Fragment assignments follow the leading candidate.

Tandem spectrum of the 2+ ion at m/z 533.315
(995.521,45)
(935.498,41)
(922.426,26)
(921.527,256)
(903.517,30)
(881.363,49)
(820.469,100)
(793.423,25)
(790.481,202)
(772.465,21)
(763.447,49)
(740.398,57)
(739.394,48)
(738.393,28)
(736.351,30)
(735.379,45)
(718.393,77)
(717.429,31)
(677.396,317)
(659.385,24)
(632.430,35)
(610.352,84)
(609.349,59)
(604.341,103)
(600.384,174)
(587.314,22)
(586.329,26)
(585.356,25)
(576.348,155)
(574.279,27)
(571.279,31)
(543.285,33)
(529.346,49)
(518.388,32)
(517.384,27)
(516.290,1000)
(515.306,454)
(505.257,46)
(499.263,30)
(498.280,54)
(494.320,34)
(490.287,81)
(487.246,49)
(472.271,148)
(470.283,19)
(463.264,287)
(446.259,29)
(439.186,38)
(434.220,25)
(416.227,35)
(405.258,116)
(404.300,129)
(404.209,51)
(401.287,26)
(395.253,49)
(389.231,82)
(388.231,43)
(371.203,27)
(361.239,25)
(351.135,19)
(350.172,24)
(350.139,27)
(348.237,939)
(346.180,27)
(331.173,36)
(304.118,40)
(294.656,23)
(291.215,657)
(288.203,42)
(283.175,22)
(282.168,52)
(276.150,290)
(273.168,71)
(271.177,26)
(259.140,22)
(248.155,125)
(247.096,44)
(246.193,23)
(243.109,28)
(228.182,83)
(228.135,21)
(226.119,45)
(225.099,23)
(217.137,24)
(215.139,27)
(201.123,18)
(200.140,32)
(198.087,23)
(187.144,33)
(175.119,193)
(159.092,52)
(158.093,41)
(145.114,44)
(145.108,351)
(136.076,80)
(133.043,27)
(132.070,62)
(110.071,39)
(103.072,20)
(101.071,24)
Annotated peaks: 291.215 y1 +K[iTRAQ4plex] | 348.237 y2 +G | 463.264 y3 +D | 576.348 y4 +I | 677.396 y5 +T | 790.481 y6 +I | 276.150 b1 +[iTRAQ4plex]-M | 389.231 b2 +I | 490.287 b3 +T | 718.393 b5 +ID | 659.385 y5-H2O | 772.465 y6-H2O | 472.271 b3-H2O | 585.356 b4-H2O | 248.155 a1 | 361.239 a2 | 145.108 whole tag
Proposed peptide: [iTRAQ4plex]-MITIDGK[iTRAQ4plex]
ID confidence: confident, 99%
Chemical formula: C41[13C]6H84N10[15N]2O13S
Monoisotopic mass: 1064.6144 Da
Matched intensity: 42%
Bonds covered: 6 of 6
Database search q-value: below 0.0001
Protein match: Ras-related protein Rab-2A (Rab2a, P53994)
Position in protein: 47-53
Taxon: Mus musculus
Precursor neutral mass: 1064.615 Da

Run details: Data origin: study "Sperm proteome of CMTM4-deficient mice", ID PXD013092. Organism of origin: Mus musculus. Experimental condition: material: sperm; itraq mix: Cmtm4 knockout and wild type. The peptides come from proteins digested with trypsin. Spectra were acquired on Q Exactive.